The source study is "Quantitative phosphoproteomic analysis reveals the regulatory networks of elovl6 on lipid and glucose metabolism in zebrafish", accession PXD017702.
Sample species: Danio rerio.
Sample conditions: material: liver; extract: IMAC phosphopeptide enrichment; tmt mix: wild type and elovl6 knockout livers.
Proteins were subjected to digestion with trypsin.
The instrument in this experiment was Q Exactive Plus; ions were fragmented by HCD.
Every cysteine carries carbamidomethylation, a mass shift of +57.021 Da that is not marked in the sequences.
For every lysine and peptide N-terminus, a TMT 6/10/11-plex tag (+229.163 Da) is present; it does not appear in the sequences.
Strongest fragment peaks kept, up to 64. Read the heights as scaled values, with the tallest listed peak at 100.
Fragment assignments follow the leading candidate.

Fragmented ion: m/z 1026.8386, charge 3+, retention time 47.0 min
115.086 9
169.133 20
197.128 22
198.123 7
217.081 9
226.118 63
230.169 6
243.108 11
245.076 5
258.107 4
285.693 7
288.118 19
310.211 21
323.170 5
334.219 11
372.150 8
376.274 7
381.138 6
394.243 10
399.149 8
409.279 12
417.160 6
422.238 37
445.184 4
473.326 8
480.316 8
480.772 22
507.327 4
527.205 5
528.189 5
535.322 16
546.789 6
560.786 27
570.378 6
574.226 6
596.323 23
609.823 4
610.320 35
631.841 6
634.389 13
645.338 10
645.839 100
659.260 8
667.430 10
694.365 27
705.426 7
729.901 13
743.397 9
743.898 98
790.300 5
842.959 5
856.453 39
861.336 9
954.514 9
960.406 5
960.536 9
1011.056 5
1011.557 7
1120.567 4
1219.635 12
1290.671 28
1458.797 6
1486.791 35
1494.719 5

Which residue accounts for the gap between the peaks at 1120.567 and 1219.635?
A difference of 99.068 is observed; it matches valine (V), residue mass 99.068.

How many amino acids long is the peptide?
Residues: 23.

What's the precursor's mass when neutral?
3077.494 Da, from (m/z − 1.00728) × 3.

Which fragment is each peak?
960.536,b4
480.772,b4²⁺
1120.567,b5 +C
560.786,b5²⁺
1219.635,b6 +V
610.320,b6²⁺
1290.671,b7 +A
645.839,b7²⁺
694.365,b8²⁺ +P
1486.791,b9 +V
743.898,b9²⁺
856.453,b11²⁺ +PQ
954.514,b13²⁺ +PV
1011.056,b14²⁺ +I
217.081,y2-H3PO4
288.118,y3-H3PO4
417.160,y4-H3PO4
659.260,y6-H3PO4
790.300,y7-H3PO4
861.336,y8-H3PO4
960.406,y9-H3PO4
1494.719,y14-H3PO4
1458.797,a9
169.133,internal PV-CO
197.128,internal PV
198.123,internal PQ-CO
226.118,internal PQ
243.108,internal NQ
245.076,internal ED
258.107,internal QE
310.211,internal PVI
323.170,internal PQP
372.150,internal NQE
409.279,internal PVIV
422.238,internal PVPQ
445.184,internal AMNQ
480.316,internal PVIVA
535.322,internal PQPVI
634.389,internal PQPVIV
230.169,tag ion
1011.557,b14²⁺ isotope

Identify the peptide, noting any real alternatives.
KEEDCVAPVPQPVIVAMNQEAS[Phospho]E, probability 0.99

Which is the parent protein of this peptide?
Forkhead box K1 (foxk1, Q7SYM1), residues 617 to 639.

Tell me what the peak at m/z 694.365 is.
The ion observed at m/z 694.365 is b8²⁺. It represents the first 8 residues (KEEDCVAP), charge 2+.

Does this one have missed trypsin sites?
missed=1; after K1.

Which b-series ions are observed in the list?
b4, b5, b6, b7, b8, b9, b11, b13 and b14.